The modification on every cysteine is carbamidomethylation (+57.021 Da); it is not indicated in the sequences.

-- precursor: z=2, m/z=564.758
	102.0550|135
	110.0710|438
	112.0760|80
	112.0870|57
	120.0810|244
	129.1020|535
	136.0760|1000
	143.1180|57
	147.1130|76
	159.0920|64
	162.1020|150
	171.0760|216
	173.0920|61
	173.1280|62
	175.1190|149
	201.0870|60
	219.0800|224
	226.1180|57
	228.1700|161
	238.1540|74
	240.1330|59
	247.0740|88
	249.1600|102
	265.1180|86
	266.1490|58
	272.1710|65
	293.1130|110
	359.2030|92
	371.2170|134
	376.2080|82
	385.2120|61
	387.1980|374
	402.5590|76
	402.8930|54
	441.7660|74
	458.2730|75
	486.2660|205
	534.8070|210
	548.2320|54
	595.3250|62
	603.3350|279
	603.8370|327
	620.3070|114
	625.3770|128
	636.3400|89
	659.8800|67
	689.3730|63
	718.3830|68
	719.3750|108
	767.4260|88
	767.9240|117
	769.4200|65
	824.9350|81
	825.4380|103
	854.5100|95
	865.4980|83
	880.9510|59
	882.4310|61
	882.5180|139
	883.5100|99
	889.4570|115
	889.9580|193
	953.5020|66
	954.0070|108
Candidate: DMYVDLNMK (prob. 0.99)
Bonds covered: 4 of 8 | Order not shown by the fragments: D1-M2, D5-M8
Fragment annotation: y1-H2O+ at 129.1020; immonium Y at 136.0760; y1+ at 147.1130; a2+ at 219.0800; b2+ at 247.0740; y5+ at 620.3070; y6+ at 719.3750; y7+ at 882.4310

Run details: The digestion used trypsin. The instrument used was Q Exactive HF-X.